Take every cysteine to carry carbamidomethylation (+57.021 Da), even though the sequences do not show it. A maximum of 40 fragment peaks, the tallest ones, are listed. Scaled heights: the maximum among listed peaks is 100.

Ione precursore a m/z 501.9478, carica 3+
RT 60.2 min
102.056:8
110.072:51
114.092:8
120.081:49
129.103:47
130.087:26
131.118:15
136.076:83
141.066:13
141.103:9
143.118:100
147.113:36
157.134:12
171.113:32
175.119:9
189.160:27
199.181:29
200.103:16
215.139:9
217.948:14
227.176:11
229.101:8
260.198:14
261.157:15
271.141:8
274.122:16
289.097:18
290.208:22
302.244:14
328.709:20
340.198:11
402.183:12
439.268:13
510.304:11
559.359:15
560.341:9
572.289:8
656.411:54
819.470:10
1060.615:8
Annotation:
147.113  y1
559.359  y4
656.411  y5
328.709  y5++
819.470  y6
1060.615  y9
171.113  b2
572.289  b6
129.103  y1-H2O
130.087  y1-NH3
143.118  a2
274.122  internal IC
289.097  internal CAG
340.198  internal PK(gg)
402.183  internal ICAG
439.268  internal PK(gg)V
510.304  internal PK(gg)VA
136.076  imm(Y)
Proposed peptide: AVICAGLYPK(gg)VAK (highly likely)
Chemical formula: C68H114N18O18S; Theoretical neutral mass: 1502.8279 Da; Matched intensity: 58%; Bond coverage: 7 of 12; Precursor neutral mass: 1502.822 Da

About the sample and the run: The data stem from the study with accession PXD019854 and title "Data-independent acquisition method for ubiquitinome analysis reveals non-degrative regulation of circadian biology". The sample derives from Homo sapiens. Sample conditions: strain: U2OS; material: cells; treatment: MG132 (proteasome inhibitor); dose: 10 µM; time: 4 h; medium: DMEM with 10% fetal bovine serum; extract: diGly (K-ε-GG) antibody enrichment; fraction: pool P1. Digest: trypsin. The mass spectrometer used was Q Exactive, with HCD as the fragmentation method.